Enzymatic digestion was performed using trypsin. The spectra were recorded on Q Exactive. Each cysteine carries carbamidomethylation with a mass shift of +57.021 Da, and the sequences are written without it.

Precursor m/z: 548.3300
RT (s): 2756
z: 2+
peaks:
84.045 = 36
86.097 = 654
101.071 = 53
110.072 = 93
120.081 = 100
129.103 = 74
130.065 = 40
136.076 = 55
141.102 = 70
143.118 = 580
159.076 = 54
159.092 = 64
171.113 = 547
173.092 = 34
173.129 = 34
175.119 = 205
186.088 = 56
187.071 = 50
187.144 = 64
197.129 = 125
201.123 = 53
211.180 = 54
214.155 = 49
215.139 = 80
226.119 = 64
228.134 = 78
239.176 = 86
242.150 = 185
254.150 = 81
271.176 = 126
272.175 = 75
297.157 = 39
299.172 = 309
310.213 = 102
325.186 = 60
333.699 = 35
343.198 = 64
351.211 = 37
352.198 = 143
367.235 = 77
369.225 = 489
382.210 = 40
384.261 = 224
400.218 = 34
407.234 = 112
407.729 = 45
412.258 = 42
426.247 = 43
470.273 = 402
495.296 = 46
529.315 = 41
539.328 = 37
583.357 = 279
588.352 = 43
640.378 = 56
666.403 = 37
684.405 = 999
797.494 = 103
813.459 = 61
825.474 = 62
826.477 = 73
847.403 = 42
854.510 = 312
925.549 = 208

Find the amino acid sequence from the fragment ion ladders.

Precursor m/z 548.3300 at 2+ works out to 1094.645 Da neutral mass.

The y ladder begins at 19.018 (water plus a proton) and is read from the C-terminus:
y1 175.119: +156.101 = R
y2 272.175: +97.056 = P
y3 369.225: +97.050 = P
y4 470.273: +101.048 = T
y5 583.357: +113.084 = L/I
y6 684.405: +101.048 = T
y7 797.494: +113.089 = L/I
y8 854.510: +57.016 = G
y9 925.549: +71.039 = A
Mass difference, last y ion to MH+: 170.10 = maybe A + V, or G + L/I; order not shown

b ladder as read from the N-terminus, with a proton (1.007) as the base:
b2 171.113: +170.106 = maybe A + V, or G + L/I; order not shown
b3 242.150: +71.037 = A
b4 299.172: +57.022 = G
b5 412.258: +113.086 = L/I

Combined: [gap 170.106]AGLTLTPPR. These steps give only the mass of each gap. Leu and Ile weigh the same, so both are written L.

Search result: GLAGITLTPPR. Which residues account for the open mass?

170.106 = GL (calculated 170.106)
Calculated mass 1094.645 Da; observed 1094.645 Da.

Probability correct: 99%
Ions assigned: 684.405 (y(6)), 86.097 (immonium L/I), 143.118 (a(2)), 171.113 (b(2)), 369.225 (y(3)), 470.273 (y(4)), 854.510 (y(8)), 299.172 (b(4)), 583.357 (y(5)), 384.261 (a(5)), 925.549 (y(9)), 175.119 (y(1)), 242.150 (b(3)), 352.198 (y(3)-NH3), 271.176 (a(4)), 197.129 (int IT-H2O), 797.494 (y(7)), 215.139 (int IT), 272.175 (y(2)), 187.144 (int IT-CO), 343.198 (int AGIT), 214.155 (a(3)), 495.296 (b(6)-H2O), 412.258 (b(5)), 539.328 (p-H2O^2), 333.699 (y(6)-H2O^2)